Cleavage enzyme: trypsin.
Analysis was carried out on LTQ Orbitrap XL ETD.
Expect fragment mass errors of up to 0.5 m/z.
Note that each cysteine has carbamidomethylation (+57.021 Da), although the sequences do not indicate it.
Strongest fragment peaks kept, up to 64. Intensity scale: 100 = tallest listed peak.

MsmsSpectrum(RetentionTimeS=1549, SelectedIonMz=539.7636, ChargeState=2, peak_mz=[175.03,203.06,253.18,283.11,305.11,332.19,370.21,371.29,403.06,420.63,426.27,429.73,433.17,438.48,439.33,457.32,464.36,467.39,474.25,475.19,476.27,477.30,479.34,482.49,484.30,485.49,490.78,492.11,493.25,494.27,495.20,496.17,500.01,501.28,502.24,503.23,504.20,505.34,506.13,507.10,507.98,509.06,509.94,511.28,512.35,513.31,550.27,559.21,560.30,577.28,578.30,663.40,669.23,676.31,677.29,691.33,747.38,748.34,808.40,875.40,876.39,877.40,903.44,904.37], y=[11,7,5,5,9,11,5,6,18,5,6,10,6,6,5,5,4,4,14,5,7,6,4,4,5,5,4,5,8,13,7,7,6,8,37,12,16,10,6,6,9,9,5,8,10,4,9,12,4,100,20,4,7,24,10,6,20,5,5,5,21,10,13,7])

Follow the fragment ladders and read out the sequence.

Given a precursor m/z of 539.7636 and a charge of 2+, the neutral mass equals 1077.513 Da.

The y ladder begins at 19.018 (water plus a proton) and is read from the C-terminus:
y? 305.11: +286.09 = a gap of unknown composition
y? 433.17: +128.06 = K/Q
y? 577.28: +144.11 = a mass that would fit G + S
y? 676.31: +99.03 = V
y? 747.38: +71.07 = A
y? 876.39: +129.01 = E
From the final y ion to the whole peptide (MH+): 202.13 = a mass that would fit A + M, or D + S, or T + T

From a start of one proton (1.007), the b ions read from the N-terminal end:
b2 203.06: +202.05 = a mass that would fit A + M, or D + S, or T + T
b3 332.19: +129.13 = E
b4 403.06: +70.87 = A
b5 502.24: +99.18 = V
b6 559.21: +56.97 = G
b? 875.40: +316.19 = a mass that would fit C(+57.02) + R
From the last b ion to the whole peptide (MH+ - H2O): 185.11 = a mass that would fit A + N, or G + K/Q

The complement of y 433.17 lies 87.15 from b 559.21: S
The complement of y 305.11 lies 100.98 from b 875.40: T

From these steps alone: (202.05 Da)EAVGS(K/Q)T(185.11 Da).

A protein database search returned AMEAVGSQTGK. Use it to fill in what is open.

- AM: calculated 202.078, observed 202.05
- GK: calculated 185.116, observed 185.11
Total: 1077.512 Da calculated, 1077.513 Da from the precursor.

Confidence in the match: 99%
Fragment annotation: 175.03 a2, 203.06 b2, 305.11 y3, 332.19 b3, 403.06 b4, 433.17 y4, 502.24 b5, 504.20 y10++, 559.21 b6, 577.28 y6, 578.30 y6 iso1, 676.31 y7, 677.29 y7 iso1, 747.38 y8, 748.34 y8 iso1, 875.40 b9, 876.39 y9, 877.40 y9 iso1